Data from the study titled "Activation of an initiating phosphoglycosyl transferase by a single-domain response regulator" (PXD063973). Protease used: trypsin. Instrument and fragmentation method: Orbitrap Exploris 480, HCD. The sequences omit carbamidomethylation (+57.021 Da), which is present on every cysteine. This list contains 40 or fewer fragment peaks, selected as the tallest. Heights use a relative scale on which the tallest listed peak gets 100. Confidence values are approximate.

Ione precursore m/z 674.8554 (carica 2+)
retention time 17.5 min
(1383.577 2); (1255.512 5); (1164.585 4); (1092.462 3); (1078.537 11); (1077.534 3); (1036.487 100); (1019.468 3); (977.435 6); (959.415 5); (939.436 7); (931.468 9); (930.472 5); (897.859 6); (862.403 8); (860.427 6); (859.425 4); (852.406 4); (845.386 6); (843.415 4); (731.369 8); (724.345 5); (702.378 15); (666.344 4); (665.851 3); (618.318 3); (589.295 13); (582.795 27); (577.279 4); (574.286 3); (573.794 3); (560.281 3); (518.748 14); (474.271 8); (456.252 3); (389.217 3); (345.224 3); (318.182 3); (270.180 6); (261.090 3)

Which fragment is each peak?
577.279 y_5, 724.345 y_6, 852.406 y_7, 939.436 y_8, 1036.487 y_9, 518.748 y_9++, 1164.585 y_10, 582.795 y_10++, 618.318 y_11++, 1019.468 y_9-NH3, 573.794 y_10-H2O++, 574.286 y_10-NH3++, 665.851 precursor-H2O++, 666.344 precursor-NH3++

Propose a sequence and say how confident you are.
1) LAKPSQFMAAER - 0.99

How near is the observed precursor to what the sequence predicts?
Theoretical m/z = 674.8557, thus error = -0.5 ppm.